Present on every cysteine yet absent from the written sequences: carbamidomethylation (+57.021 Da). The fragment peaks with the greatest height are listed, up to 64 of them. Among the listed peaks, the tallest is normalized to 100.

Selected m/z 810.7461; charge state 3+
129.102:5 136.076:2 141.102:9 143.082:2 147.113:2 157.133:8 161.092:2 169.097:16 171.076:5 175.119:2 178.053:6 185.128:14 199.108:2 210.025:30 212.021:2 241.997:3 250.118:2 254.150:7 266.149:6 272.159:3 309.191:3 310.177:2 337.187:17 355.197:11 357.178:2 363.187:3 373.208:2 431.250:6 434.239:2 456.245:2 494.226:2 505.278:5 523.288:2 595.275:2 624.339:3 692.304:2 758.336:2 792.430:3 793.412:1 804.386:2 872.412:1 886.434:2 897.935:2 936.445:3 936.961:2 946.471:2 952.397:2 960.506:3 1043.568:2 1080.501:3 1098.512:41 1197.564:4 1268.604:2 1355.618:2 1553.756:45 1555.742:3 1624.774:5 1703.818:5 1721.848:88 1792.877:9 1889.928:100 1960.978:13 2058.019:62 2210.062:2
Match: LASTPAPAPAPTSAVPDKYTMTDK [confident]
PTMs: none
Error: +0.7 ppm
Backbone bonds with an ion: 17 of 23
Precursor neutral mass: 2429.216 Da
Order not shown by the fragments: L1-A2, P11-S13, A14-V15, P16-D17, T22-D23
Fragment annotation: y18 = 1889.928; y16 = 1721.848; y20 = 2058.019; y14 = 1553.756; y9 = 1098.512; int PAPA = 337.187; int PA = 169.097; b2 = 185.128; y19 = 1960.978; b4-H2O = 355.197; y17 = 1792.877; int PA-CO = 141.102; a2 = 157.133; b3-H2O = 254.150; int PAP = 266.149; y16-H2O = 1703.818; y15 = 1624.774; int PAPAPA = 505.278; y1-H2O = 129.102; b3 = 272.159; y3 = 363.187; y9-H2O = 1080.501; y1 = 147.113; y7 = 886.434; y6 = 758.336; int ASTP = 357.178; y18-NH3^2 = 936.961; imm(Y) = 136.076; int PAPAP = 434.239; y5 = 595.275; y11 = 1268.604; int PTSAV = 456.245; int TP = 199.108; b4 = 373.208; y4 = 494.226; y15-NH3^2 = 804.386; b6-H2O = 523.288

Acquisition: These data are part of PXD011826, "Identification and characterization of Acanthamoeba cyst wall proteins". The sample was obtained from Acanthamoeba castellanii str. Neff. Conditions of this sample: strain: Neff; material: purified mature cyst walls. Enzyme: trypsin.